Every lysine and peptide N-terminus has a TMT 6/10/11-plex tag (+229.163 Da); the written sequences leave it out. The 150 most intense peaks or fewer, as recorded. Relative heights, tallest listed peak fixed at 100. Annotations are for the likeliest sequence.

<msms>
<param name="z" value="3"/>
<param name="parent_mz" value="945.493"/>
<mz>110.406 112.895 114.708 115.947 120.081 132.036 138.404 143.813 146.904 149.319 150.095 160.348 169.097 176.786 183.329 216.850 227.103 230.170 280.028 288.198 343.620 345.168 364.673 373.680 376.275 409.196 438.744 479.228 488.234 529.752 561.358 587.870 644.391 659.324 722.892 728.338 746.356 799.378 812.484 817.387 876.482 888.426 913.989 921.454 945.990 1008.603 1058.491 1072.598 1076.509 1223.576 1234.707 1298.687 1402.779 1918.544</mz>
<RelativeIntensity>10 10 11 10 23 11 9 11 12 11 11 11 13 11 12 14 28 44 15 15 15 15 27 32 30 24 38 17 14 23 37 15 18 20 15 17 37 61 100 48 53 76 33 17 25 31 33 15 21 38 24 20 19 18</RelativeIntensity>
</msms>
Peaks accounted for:
m/z 376.275: y1 +K
m/z 561.358: y3 +GQ
m/z 876.482: y6 +PAM[Oxidation]
m/z 438.744: y6++
m/z 1072.598: y8 +PV
m/z 1298.687: y10 +PE
m/z 659.324: b4
m/z 746.356: b5 +S
m/z 817.387: b6 +A
m/z 888.426: b7 +A
m/z 1076.509: b9 +ST
m/z 1223.576: b10 +F
m/z 644.391: y4-CH4SO
m/z 812.484: y6-CH4SO
m/z 1008.603: y8-CH4SO
m/z 1234.707: y10-CH4SO
m/z 728.338: b5-H2O
m/z 799.378: b6-H2O
m/z 1058.491: b9-H2O
m/z 169.097: internal PA
m/z 227.103: internal PE
m/z 120.081: imm F
m/z 230.170: intact tag
ID: DEGQSAASTFIISPEPVPAM[Oxidation]GQK - secure
PTMs: oxidation on M20
Elemental formula: C118[13C]8H202N28[15N]2O41S
Calculated monoisotopic mass: 2833.4574 Da
Explained intensity: 63%
Bonds covered: 11 of 22
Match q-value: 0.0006
Protein's organism: Canis lupus
Neutral mass: 2833.457 Da

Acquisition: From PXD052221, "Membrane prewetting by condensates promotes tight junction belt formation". In terms of species, the sample is from Canis lupus familiaris. Recorded for this sample: strain: MDCK-II. Proteolytic enzyme: trypsin. Analysis was carried out on Orbitrap Fusion Lumos.